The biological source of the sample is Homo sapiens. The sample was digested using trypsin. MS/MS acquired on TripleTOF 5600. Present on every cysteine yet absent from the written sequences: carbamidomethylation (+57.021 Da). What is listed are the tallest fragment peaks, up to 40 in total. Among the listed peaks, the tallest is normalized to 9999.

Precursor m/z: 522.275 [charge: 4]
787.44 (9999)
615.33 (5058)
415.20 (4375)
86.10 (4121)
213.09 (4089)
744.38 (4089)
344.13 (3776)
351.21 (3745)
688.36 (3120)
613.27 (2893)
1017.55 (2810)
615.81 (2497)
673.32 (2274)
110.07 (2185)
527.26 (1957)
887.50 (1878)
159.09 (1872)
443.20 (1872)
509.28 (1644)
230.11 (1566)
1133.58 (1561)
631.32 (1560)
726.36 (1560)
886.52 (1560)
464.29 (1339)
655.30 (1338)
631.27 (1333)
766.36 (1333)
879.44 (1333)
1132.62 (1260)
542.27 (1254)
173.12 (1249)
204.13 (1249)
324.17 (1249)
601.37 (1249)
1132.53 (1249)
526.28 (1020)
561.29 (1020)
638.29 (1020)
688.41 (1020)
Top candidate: ISGWTQALPDMVVSHLFGK
Reliability: 90%
Lower-ranked matches: n/a
Monoisotopic mass: 2085.0717 Da
Matched intensity: 58%
Cleavages seen: 7 of 18
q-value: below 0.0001
Protein match: Protein NDRG1 (NDRG1, Q92597)
Protein positions: 180-198
Species: Homo sapiens
Measured neutral mass: 2085.071 Da
Peak annotations:
- 351.21: y3 +FGK
- 464.29: y4 +L
- 787.44: y7 +VSH
- 886.52: y8 +V
- 1017.55: y9 +M
- 509.28: y9 2+
- 615.33: y11 2+ +PD
- 744.38: b7
- 527.26: b5-H2O
- 726.36: b7-H2O
- 213.09: int PD
- 230.11: int TQ
- 344.13: int PDM
- 443.20: int PDMV
- 86.10: immonium L/I
- 110.07: immonium H
- 159.09: immonium W